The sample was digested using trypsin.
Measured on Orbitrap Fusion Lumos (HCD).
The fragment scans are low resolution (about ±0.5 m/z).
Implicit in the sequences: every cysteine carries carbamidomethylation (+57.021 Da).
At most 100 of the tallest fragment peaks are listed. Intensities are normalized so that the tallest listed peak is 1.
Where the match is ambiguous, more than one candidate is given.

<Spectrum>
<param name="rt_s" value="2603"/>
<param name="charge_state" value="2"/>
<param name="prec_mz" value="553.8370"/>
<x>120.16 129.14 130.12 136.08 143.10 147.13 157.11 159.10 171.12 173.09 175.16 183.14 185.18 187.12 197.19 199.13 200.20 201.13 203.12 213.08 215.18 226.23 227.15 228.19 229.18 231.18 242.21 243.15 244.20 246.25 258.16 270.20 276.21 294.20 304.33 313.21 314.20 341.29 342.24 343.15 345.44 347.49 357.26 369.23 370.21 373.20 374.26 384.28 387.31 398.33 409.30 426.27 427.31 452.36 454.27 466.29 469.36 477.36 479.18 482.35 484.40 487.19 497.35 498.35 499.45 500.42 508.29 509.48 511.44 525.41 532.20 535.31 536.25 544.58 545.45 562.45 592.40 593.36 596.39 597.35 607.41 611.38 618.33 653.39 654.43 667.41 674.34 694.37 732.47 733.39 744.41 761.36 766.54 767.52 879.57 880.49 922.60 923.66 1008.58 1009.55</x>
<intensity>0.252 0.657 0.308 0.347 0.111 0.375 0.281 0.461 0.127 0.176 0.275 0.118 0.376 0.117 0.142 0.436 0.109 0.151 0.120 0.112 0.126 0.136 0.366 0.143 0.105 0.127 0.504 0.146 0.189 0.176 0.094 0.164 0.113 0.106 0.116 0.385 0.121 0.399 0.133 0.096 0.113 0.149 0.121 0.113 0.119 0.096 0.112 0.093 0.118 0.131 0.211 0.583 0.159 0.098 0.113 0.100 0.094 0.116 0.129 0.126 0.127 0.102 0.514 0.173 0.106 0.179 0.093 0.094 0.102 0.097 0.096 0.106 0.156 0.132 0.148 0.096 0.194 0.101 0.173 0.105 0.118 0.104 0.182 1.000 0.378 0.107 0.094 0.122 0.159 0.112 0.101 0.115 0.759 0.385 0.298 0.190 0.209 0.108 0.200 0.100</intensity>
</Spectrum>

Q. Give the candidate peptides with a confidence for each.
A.
1. ALGVLGVAPPGR, probability 0.99

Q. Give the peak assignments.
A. 157.11 -> y1-H2O or a2 | 175.16 -> y1 | 185.18 -> b2 | 215.18 -> y2-NH3 | 242.21 -> b3 | 341.29 -> b4 | 409.30 -> y4-NH3 | 426.27 -> y4 | 427.31 -> y4 13C | 454.27 -> b5 | 497.35 -> y5 | 498.35 -> y5 13C | 511.44 -> b6 | 592.40 -> b7-H2O | 593.36 -> b7-H2O 13C | 596.39 -> y6 | 653.39 -> y7 | 654.43 -> y7 13C | 766.54 -> y8 | 767.52 -> y8 13C | 922.60 -> y10 | 923.66 -> y10 13C

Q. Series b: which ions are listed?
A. b2, b3, b4, b5 and b6.

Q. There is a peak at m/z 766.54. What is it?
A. m/z 766.54 is due to y8, that is, the last 8 residues (LGVAPPGR), charge 1+.